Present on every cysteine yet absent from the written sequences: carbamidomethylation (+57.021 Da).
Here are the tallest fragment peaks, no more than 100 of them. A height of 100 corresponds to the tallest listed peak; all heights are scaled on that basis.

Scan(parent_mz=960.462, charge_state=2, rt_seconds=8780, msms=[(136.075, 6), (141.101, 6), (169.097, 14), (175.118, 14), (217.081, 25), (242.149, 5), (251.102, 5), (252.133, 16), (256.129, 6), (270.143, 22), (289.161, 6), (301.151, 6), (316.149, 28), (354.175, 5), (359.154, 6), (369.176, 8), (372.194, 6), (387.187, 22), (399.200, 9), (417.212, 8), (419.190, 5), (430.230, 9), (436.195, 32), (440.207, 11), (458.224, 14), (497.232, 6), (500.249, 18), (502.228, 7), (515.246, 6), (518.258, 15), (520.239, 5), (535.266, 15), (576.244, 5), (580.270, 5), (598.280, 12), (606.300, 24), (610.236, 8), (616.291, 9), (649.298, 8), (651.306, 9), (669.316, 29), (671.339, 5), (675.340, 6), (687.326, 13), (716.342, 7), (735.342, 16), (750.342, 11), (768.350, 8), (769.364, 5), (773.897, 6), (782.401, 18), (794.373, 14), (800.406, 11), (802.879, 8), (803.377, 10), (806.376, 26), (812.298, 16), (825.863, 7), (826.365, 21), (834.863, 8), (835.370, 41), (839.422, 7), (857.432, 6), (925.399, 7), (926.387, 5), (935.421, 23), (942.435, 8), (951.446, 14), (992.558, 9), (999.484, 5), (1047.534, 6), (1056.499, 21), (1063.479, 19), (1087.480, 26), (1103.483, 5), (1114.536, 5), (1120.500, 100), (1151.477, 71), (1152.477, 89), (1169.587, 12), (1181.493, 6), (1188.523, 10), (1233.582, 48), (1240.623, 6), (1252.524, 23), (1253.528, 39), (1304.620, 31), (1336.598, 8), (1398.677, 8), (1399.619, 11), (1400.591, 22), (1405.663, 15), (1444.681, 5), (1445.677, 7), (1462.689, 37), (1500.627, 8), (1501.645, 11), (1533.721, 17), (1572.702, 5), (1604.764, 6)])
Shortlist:
  SEVAAGTALGQEAEAVM[+15.9949]NR (confident)
Modified residues: oxidation on M17; Chemical formula: C77H130N24O31S; Theoretical neutral mass: 1918.9055 Da; Matched intensity: 53%; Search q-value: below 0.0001
Peak annotations: y1 at 175.118, b2 at 217.081, internal VAA at 242.149, y2 at 289.161, internal AAGT at 301.151, b3 at 316.149, b4-H2O at 369.176, y3-CH4SO at 372.194, b4 at 387.187, a5 at 430.230, y3 at 436.195, b5-H2O at 440.207, b5 at 458.224, b6-H2O at 497.232, b6 at 515.246, y4 at 535.266, b7-H2O at 598.280, y5 at 606.300, b7 at 616.291, b8-H2O at 669.316, b8 at 687.326, y6 at 735.342, b9-H2O at 782.401, y16-NH3++ at 794.373, b9 at 800.406, y16++ at 802.879, y16++ isotope at 803.377, y7 at 806.376, b10-H2O at 839.422, b10 at 857.432, y8 at 935.421, precursor-H2O++ at 951.446, y9-CH4SO at 999.484, y10-CH4SO at 1056.499, y9 at 1063.479, y10-NH3 at 1103.483, b12 at 1114.536, y10 at 1120.500, y11-CH4SO at 1169.587, y11 at 1233.582, y12-CH4SO at 1240.623, y12 at 1304.620, y13 at 1405.663, y14-H2O at 1444.681, y14-H2O isotope at 1445.677, y14 at 1462.689, y15 at 1533.721, y16 at 1604.764
Looks chimeric with: YSPATFTPEISDQM[+15.9949]CR, charge 2, m/z 959.92; its peaks: b2 at 251.102, b4 at 419.190, b5 at 520.239, b7 at 768.350, y6 at 812.298, y9 at 1151.477, y10 at 1252.524

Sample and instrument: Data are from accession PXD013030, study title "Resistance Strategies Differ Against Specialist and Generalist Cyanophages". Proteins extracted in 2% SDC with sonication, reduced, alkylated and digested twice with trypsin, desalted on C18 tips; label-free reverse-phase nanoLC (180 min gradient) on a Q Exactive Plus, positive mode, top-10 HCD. Experimental condition: organism: Synechococcus; treatment: cyanophage infection. Digest: trypsin. Ions fragmented via HCD.